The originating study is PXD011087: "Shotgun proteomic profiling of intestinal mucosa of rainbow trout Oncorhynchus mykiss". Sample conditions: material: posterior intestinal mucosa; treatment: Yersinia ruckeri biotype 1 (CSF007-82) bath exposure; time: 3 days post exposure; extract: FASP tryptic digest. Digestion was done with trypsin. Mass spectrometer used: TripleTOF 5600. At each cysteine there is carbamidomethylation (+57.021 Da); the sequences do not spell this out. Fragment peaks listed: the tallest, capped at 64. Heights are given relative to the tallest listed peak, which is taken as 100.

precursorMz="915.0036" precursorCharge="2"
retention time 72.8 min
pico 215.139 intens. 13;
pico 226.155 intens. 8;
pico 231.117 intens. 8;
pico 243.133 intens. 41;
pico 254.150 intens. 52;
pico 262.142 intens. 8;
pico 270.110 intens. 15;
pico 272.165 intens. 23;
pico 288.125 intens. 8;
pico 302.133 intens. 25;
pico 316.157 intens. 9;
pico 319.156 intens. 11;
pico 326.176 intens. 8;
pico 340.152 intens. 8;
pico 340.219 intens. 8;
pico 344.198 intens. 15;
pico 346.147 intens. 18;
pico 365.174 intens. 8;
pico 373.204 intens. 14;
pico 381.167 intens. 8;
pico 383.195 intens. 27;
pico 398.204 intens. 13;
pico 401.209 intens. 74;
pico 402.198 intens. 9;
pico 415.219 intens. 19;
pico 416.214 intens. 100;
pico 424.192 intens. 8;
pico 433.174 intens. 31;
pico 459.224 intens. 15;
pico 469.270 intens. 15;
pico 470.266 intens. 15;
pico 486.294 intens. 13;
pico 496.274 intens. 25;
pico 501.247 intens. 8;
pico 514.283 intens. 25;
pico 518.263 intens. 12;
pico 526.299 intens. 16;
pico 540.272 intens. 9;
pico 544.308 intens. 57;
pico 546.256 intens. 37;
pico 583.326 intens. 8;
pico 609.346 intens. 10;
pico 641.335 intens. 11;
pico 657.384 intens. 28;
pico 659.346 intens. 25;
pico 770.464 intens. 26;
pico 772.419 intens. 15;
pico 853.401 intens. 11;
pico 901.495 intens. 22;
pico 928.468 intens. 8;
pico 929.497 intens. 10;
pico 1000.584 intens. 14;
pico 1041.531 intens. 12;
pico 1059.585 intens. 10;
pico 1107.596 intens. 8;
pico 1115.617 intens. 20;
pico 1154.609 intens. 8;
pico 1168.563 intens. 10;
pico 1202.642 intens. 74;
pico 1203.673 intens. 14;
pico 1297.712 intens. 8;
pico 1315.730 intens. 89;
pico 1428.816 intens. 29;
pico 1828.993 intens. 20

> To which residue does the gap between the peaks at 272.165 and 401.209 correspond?
Here the gap is 129.044, a match for glutamate (E) with its residue mass of 129.043.

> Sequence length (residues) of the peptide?
Number of residues: 17.

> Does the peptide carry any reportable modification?
Negative.

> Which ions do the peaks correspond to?
m/z 262.14: y2 +DK
m/z 319.16: y3 +G
m/z 416.21: y4 +P
m/z 544.31: y5 +K
m/z 657.38: y6 +I
m/z 770.46: y7 +L
m/z 1000.58: y9 +VM
m/z 1115.62: y10 +D
m/z 1202.64: y11 +S
m/z 1315.73: y12 +L
m/z 1428.82: y13 +I
m/z 272.17: b3 +GTI
m/z 401.21: b4 +E
m/z 514.28: b5 +I
m/z 302.13: y3-17
m/z 398.20: y4-18
m/z 526.30: y5-18
m/z 1297.71: y12-18
m/z 254.15: b3-18
m/z 383.20: b4-18
m/z 496.27: b5-18
m/z 1041.53: b10-18
m/z 1154.61: b11-18
m/z 373.20: a4
m/z 486.29: a5
m/z 215.14: internal-TI
m/z 226.16: internal-KP
m/z 231.12: internal-VM
m/z 243.13: internal-IE
m/z 270.11: internal-PGD
m/z 344.20: internal-VML
m/z 415.22: internal-LSDV
m/z 433.17: internal-SDVM
m/z 459.22: internal-DVML

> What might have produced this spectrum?
GTIEILSDVMLIKPGDK (very strong)

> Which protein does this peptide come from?
60S acidic ribosomal protein P0 (GSONMT00068765001, A0A060W7L0), residues 150 to 166; number of other genes with the same peptide: 2.